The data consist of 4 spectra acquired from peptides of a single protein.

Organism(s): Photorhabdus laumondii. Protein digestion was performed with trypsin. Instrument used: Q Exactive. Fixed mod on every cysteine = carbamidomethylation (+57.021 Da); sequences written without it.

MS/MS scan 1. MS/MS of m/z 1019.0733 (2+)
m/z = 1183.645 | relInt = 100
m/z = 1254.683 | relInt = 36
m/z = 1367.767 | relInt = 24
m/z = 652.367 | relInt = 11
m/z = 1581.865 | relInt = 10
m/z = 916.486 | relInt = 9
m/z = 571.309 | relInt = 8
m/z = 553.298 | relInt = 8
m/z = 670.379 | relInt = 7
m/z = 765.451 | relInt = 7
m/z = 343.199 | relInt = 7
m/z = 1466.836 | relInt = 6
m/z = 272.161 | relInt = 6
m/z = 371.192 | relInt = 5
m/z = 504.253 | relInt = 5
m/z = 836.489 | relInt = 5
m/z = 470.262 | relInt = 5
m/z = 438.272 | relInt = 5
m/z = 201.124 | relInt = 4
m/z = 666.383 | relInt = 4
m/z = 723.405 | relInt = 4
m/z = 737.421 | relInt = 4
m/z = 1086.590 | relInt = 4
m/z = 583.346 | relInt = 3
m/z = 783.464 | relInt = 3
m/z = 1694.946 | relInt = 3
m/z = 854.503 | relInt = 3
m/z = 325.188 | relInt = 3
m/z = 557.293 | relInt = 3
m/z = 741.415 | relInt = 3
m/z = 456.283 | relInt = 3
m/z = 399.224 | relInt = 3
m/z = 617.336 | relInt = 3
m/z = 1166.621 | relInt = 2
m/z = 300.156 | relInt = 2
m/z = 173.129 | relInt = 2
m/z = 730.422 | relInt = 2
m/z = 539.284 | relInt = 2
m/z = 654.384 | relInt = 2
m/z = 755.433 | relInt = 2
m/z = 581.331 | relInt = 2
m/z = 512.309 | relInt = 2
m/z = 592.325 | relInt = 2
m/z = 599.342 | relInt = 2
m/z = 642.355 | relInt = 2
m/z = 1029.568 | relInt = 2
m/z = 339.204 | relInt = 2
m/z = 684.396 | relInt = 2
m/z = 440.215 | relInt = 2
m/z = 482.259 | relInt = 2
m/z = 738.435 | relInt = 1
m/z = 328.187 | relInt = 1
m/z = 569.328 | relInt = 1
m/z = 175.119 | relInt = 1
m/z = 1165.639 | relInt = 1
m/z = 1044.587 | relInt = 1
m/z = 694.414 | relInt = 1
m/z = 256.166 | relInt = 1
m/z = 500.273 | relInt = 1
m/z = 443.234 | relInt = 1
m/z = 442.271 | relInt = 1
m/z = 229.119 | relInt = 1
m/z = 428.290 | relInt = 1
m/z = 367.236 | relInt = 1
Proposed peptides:
1) TVAALDVLAPGIGEIIGGSQR	99%
Fragment assignments: {"175.12": "y1", "504.25": "y5", "617.34": "y6", "730.42": "y7", "916.49": "y9", "1029.57": "y10", "1086.59": "y11", "1183.65": "y12", "592.33": "y12++", "1254.68": "y13", "1367.77": "y14", "1466.84": "y15", "1581.87": "y16", "1694.95": "y17", "201.12": "b2", "272.16": "b3", "343.20": "b4", "456.28": "b5", "571.31": "b6", "670.38": "b7", "783.46": "b8", "854.50": "b9", "1165.64": "y12-H2O", "1166.62": "y12-NH3", "325.19": "b4-H2O", "438.27": "b5-H2O", "553.30": "b6-H2O", "652.37": "b7-H2O", "765.45": "b8-H2O", "836.49": "b9-H2O", "173.13": "a2", "428.29": "a5", "229.12": "int LD", "256.17": "int AAL", "300.16": "int ALD", "328.19": "int LDV", "339.20": "int LAPG", "371.19": "int AALD", "399.22": "int ALDV"}

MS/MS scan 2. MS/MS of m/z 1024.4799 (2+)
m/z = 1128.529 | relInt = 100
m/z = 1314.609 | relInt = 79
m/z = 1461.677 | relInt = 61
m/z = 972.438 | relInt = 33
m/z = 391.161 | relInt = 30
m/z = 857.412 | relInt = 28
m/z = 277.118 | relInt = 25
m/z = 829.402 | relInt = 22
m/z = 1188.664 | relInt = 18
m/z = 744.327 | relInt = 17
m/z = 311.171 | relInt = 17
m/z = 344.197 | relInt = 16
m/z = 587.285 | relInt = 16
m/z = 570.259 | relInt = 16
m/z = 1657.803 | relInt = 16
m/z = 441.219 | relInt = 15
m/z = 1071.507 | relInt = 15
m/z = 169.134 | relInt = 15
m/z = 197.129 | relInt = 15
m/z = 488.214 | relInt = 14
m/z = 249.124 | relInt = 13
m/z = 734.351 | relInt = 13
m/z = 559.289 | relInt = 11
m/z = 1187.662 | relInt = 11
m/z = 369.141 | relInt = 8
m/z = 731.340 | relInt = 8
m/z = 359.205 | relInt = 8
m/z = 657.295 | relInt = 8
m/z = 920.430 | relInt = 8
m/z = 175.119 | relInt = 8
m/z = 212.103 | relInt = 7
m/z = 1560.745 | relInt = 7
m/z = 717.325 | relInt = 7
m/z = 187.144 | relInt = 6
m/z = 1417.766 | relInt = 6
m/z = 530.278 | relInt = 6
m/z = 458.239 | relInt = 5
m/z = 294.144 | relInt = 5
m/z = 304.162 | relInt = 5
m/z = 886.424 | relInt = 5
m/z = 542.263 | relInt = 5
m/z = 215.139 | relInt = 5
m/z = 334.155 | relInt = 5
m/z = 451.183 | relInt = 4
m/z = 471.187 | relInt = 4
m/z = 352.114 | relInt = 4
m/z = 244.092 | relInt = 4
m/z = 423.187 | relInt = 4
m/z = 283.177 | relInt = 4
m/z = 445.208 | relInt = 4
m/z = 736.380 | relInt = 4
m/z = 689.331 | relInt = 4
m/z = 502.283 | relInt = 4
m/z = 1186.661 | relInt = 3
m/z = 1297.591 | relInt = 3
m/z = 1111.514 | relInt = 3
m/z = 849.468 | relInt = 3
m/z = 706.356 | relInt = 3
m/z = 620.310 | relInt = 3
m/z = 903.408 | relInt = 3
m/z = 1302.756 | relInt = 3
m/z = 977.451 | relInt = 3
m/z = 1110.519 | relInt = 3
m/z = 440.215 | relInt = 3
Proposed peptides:
1) FENPVFWGVDLSSEHER	99%
Fragment assignments: {"175.12": "y1", "304.16": "y2", "441.22": "y3", "570.26": "y4", "657.30": "y5", "744.33": "y6", "857.41": "y7", "972.44": "y8", "1071.51": "y9", "1128.53": "y10", "1314.61": "y11", "1461.68": "y12", "731.34": "y12++", "1560.75": "y13", "1657.80": "y14", "829.40": "y14++", "886.42": "y15++", "277.12": "b2", "391.16": "b3", "488.21": "b4", "587.29": "b5", "734.35": "b6", "920.43": "b7", "977.45": "b8", "1110.52": "y10-H2O", "1297.59": "y11-NH3", "471.19": "b4-NH3", "717.33": "b6-NH3", "903.41": "b7-NH3", "249.12": "a2", "559.29": "a5", "706.36": "a6", "169.13": "int PV-CO", "197.13": "int PV", "212.10": "int NP", "244.09": "int EN", "311.17": "int NPV", "334.16": "int FW", "344.20": "int PVF", "440.22": "int ENPV", "458.24": "int NPVF", "530.28": "int PVFW", "1111.51": "y10-H2O iso1"}

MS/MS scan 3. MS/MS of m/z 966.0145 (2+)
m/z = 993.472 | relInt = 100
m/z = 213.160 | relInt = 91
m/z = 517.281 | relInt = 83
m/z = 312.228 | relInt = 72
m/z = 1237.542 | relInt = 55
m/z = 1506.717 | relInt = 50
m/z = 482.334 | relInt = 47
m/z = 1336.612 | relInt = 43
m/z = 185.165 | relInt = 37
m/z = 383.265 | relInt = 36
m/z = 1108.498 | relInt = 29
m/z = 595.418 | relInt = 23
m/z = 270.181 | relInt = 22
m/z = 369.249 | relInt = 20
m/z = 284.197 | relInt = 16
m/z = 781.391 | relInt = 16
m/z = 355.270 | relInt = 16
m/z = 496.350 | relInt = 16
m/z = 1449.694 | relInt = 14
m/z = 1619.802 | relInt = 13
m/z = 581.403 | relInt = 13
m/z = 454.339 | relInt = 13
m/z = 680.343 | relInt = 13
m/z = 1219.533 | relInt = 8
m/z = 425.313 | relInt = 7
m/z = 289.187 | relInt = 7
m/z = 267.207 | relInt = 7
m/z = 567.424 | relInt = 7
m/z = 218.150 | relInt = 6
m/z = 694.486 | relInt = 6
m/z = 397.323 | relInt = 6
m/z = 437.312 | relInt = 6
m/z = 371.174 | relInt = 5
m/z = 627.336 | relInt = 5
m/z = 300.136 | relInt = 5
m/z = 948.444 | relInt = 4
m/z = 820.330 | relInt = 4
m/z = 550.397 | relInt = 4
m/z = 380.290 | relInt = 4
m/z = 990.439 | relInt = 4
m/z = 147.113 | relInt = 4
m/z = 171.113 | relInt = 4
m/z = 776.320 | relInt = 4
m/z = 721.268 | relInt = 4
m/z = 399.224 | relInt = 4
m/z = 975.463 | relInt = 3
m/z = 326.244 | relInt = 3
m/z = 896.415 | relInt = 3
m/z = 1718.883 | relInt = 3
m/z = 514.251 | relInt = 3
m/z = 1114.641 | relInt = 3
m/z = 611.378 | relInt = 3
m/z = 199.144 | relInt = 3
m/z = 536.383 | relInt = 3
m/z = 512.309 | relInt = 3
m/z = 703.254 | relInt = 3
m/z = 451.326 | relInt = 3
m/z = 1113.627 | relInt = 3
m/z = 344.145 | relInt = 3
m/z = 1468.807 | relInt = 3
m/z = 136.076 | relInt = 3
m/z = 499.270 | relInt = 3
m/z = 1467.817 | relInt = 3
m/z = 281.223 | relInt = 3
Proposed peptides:
1) IVVIGLVEDPDTYPMAAK	99%
Fragment assignments: {"147.11": "y1", "218.15": "y2", "289.19": "y3", "517.28": "y5", "680.34": "y6", "781.39": "y7", "896.42": "y8", "993.47": "y9", "1108.50": "y10", "1237.54": "y11", "1336.61": "y12", "1449.69": "y13", "1506.72": "y14", "1619.80": "y15", "1718.88": "y16", "213.16": "b2", "312.23": "b3", "425.31": "b4", "482.33": "b5", "595.42": "b6", "694.49": "b7", "975.46": "y9-H2O", "1219.53": "y11-H2O", "185.17": "a2", "397.32": "a4", "454.34": "a5", "567.42": "a6", "171.11": "int IG", "199.14": "int VV", "270.18": "int VIG", "284.20": "int IGL", "300.14": "int PMA", "344.15": "int VED", "369.25": "int VVIG", "371.17": "int PMAA", "383.27": "int VIGL", "399.22": "int GLVE", "136.08": "Imm-Y"}

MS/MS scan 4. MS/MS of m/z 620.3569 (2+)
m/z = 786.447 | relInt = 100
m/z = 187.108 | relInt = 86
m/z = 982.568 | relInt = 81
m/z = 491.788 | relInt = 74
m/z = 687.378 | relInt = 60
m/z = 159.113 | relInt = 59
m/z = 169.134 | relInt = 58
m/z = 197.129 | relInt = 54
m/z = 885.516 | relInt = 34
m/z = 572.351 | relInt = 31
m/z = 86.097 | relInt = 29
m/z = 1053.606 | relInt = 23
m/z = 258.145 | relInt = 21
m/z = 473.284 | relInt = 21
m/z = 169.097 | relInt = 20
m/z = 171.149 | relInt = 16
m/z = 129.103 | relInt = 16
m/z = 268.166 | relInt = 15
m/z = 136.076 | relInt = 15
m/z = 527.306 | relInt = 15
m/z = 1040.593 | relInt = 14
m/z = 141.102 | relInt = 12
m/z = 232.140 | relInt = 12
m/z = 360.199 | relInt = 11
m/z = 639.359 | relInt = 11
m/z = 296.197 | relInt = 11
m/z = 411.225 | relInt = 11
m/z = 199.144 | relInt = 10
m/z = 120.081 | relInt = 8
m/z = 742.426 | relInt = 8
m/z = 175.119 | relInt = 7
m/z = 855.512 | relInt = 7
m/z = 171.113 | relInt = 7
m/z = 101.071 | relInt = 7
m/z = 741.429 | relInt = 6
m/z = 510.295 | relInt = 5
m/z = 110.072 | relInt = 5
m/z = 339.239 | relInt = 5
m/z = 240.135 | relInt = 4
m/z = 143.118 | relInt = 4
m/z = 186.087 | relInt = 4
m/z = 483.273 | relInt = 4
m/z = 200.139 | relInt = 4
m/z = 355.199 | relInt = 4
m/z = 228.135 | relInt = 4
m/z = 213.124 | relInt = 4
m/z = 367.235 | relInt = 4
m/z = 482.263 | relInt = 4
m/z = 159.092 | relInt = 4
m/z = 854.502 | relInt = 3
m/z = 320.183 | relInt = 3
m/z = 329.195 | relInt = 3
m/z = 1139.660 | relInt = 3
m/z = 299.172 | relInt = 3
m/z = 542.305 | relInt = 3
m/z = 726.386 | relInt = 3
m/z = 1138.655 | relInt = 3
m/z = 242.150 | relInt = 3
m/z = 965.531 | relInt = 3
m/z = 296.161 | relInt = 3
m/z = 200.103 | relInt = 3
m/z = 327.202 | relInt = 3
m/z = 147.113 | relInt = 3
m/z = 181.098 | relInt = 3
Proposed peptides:
1) SVAPVVDVLQGR	99%
Fragment assignments: {"175.12": "y1", "232.14": "y2", "360.20": "y3", "473.28": "y4", "572.35": "y5", "687.38": "y6", "786.45": "y7", "885.52": "y8", "982.57": "y9", "491.79": "y9++", "1053.61": "y10", "527.31": "y10++", "187.11": "b2", "258.15": "b3", "355.20": "b4", "483.27": "y9-NH3++", "169.10": "b2-H2O", "240.14": "b3-H2O", "159.11": "a2", "327.20": "a4", "143.12": "int VA-CO", "169.13": "int PV-CO", "171.11": "int VA", "171.15": "int VV-CO", "186.09": "int QG", "197.13": "int PV", "199.14": "int VV", "242.15": "int LQ", "268.17": "int VAP", "296.20": "int PVV", "299.17": "int LQG", "367.24": "int VAPV", "411.23": "int PVVD", "510.30": "int PVVDV", "86.10": "Imm-L/I", "101.07": "Imm-Q"}

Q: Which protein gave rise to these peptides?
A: Asparagine--tRNA ligase (asnS, Q7N622).

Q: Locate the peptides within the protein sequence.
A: SVAPVVDVLQGR (2-13), IVVIGLVEDPDTYPMAAK (97-114), FENPVFWGVDLSSEHER (327-343), TVAALDVLAPGIGEIIGGSQR (376-396).

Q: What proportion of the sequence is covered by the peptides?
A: They account for 68 of the protein's 466 residues (15%).